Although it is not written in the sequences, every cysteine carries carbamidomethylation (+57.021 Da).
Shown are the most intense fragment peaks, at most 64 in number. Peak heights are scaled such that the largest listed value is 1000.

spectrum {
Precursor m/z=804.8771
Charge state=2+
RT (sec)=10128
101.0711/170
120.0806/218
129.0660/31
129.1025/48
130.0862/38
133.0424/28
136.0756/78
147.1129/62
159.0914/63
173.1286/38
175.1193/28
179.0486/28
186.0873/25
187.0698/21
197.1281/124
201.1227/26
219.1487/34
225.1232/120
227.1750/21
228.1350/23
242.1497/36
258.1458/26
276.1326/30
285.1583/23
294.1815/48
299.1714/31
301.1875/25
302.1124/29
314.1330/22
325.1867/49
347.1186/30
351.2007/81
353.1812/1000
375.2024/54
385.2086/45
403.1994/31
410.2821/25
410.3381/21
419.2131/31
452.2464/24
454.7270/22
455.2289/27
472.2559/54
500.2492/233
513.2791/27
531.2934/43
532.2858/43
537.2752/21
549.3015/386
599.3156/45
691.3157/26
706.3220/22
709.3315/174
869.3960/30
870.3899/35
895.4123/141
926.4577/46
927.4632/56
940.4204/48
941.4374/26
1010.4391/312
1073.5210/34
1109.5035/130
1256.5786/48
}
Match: [Gln->pyro-Glu]-QIQFVDWCPTGFK
Reliability: 0.99
Chemical formula: C76H105N17O20S | Theoretical neutral mass: 1607.7443 Da | Bonds covered: 11 of 12 | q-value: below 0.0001 | Protein: Tubulin alpha chain (DPMN_057971, A0A9D4HCW2) | Protein positions: 341-353
Ions assigned:
353.18,b3+
549.30,y5+
1010.44,y8+
500.25,b4+
120.08,imm. F
709.33,y6+
101.07,imm. Q
895.41,y7+
1109.50,y9+
197.13,a2+
225.12,b2+
351.20,y3+
159.09,imm. W
147.11,y1+
375.20,QFV internal
472.26,a4+
325.19,a3+
294.18,y2+
129.10,y1-H2O+
1256.58,y10+
599.32,b5+
531.29,y5-H2O+
130.09,y1-NH3+
242.15,IQ internal
403.20,PTGF internal
276.13,QF internal
347.12,WC internal
302.11,DW internal
133.04,imm. C(cam)
691.32,y6-H2O+
452.25,y4+

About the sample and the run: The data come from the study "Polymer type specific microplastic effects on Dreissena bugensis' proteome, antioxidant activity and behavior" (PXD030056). The biological material was derived from Dreissena rostriformis bugensis. Recorded for this sample: material: digestive gland. Enzyme used for proteolysis: trypsin. What were the spectra measured on? Q Exactive HF-X.